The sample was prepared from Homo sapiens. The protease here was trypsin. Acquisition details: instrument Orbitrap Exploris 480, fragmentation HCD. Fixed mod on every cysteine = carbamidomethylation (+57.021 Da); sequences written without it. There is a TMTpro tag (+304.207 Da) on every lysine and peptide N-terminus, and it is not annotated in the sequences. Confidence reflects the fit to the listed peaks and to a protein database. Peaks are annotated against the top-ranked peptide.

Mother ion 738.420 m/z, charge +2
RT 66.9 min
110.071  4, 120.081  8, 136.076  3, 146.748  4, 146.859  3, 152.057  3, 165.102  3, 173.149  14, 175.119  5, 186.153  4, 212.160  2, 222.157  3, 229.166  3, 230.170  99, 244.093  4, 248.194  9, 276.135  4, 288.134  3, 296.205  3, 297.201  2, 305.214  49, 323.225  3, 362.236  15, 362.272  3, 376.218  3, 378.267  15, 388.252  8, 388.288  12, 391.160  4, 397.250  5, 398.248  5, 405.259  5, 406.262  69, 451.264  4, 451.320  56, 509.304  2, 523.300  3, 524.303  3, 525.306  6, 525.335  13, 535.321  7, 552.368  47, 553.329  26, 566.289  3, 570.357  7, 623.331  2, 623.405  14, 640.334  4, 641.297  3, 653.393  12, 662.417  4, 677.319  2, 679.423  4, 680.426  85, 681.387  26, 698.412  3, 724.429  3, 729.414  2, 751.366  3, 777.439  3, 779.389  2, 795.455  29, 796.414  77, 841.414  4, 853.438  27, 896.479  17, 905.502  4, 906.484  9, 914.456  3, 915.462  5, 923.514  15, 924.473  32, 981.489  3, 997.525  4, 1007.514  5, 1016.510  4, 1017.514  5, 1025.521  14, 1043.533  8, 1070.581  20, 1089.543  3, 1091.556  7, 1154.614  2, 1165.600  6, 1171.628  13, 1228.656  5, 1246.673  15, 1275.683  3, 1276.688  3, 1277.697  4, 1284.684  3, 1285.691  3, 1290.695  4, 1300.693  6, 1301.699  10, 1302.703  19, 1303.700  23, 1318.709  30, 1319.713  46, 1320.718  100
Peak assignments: 451.320 [y(1)] | 552.368 [y(2)] | 623.405 [y(3)] | 680.426 [y(4)] | 795.455 [y(5)] | 923.514 [y(6)] | 1070.581 [y(7)] | 406.262 [b(1)] | 553.329 [b(2)] | 681.387 [b(3)] | 796.414 [b(4)] | 853.438 [b(5)] | 924.473 [b(6)] | 1025.521 [b(7)] | 662.417 [y(4)-H2O] | 777.439 [y(5)-H2O] | 905.502 [y(6)-H2O] | 906.484 [y(6)-NH3] | 535.321 [b(2)-H2O] | 779.389 [b(4)-NH3] | 1007.514 [b(7)-H2O] | 378.267 [a(1)] | 525.335 [a(2)] | 653.393 [a(3)] | 896.479 [a(6)] | 997.525 [a(7)] | 729.414 [p-H2O^2+] | 244.093 [int. QD] | 276.135 [int. FQ] | 391.160 [int. FQD] | 120.081 [imm. F] | 305.214 [cleaved tag]
Rank 1: TFQDGATK
Est. probability: 99%
Alternatives: -
PTMs: only the fixed ones; Chemical formula: C53[13C]14H108N12[15N]4O20; Share of listed intensity explained: 53%; Neutral mass: 1474.825 Da; Stretches of unproven order: none